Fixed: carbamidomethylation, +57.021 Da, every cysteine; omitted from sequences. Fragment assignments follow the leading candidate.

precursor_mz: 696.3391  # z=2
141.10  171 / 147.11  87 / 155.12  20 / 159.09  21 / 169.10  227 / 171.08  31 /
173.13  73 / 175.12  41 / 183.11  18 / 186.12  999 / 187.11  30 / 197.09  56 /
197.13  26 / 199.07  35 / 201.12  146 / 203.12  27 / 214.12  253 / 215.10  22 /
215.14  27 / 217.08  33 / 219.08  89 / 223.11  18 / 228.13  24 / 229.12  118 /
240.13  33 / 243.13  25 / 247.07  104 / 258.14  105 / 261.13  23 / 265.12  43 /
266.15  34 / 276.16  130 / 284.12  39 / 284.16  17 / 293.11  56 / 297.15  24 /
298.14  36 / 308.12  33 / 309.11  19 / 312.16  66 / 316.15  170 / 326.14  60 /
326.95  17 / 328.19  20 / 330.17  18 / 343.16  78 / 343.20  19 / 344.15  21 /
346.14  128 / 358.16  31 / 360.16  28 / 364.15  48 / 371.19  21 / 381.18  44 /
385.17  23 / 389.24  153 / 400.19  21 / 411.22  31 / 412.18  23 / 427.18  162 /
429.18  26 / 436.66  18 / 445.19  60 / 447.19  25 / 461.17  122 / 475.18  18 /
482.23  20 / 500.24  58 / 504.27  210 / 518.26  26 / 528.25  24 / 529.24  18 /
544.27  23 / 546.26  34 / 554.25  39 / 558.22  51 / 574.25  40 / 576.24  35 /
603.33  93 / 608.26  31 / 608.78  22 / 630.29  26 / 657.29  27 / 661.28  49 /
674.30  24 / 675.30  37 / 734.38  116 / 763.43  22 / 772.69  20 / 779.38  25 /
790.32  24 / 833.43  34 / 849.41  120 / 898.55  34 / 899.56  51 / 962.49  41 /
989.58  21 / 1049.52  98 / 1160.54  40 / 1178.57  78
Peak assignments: 147.11 (y(1) +K), 276.16 (y(2) +E), 389.24 (y(3) +I), 504.27 (y(4) +D), 603.33 (y(5) +V), 734.38 (y(6) +M), 849.41 (y(7) +D), 962.49 (y(8) +L), 1049.52 (y(9) +S), 1178.57 (y(10) +E), 214.12 (b(2) +NV), 343.16 (b(3) +E), 258.14 (y(2)-H2O), 1160.54 (y(10)-H2O), 197.09 (b(2)-NH3), 326.14 (b(3)-NH3), 412.18 (b(4)-H2O), 186.12 (a(2)), 173.13 (int(SL-CO)), 183.11 (int(SL-H2O)), 187.11 (int(VD-CO)), 199.07 (int(ES-H2O)), 201.12 (int(SL)), 215.10 (int(VD)), 215.14 (int(IE-CO)), 217.08 (int(ES)), 219.08 (int(DM-CO)), 229.12 (int(VE)), 243.13 (int(IE)), 247.07 (int(DM)), 298.14 (int(VES-H2O)), 312.16 (int(ESL-H2O)), 316.15 (int(VES)), 328.19 (int(VDI)), 330.17 (int(ESL)), 346.14 (int(DMV)), 358.16 (int(DIE)), 360.16 (int(LDM)), 445.19 (int(ESLD)), 447.19 (int(SLDM)), 461.17 (int(DMVD))
Sequence: NVESLDMVDIEK
How sure: 99%
Chemical formula: C58H98N14O23S; Precursor error: -1.0 ppm; Share of listed intensity explained: 65%; Bonds covered: 10 of 11; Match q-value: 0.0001; From protein: dihydrolipoyllysine-residue succinyltransferase (MMYC01_207308, A0A175VT17); Protein positions: 307-318; Taxon: Madurella mycetomatis; Measured neutral mass: 1390.664 Da

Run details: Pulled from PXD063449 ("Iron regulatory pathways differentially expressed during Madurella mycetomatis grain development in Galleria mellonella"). The sample was sourced from Madurella mycetomatis. Conditions of this sample: strain: MM55; material: mycelia; treatment: iron limitation; time: 7 days; medium: iron-deplete yeast nitrogen base with glucose and glutamine, pH 6.5; extract: SDS lysate, FASP tryptic digest. Protease used: trypsin. Fragmentation by HCD; spectra measured on Q Exactive.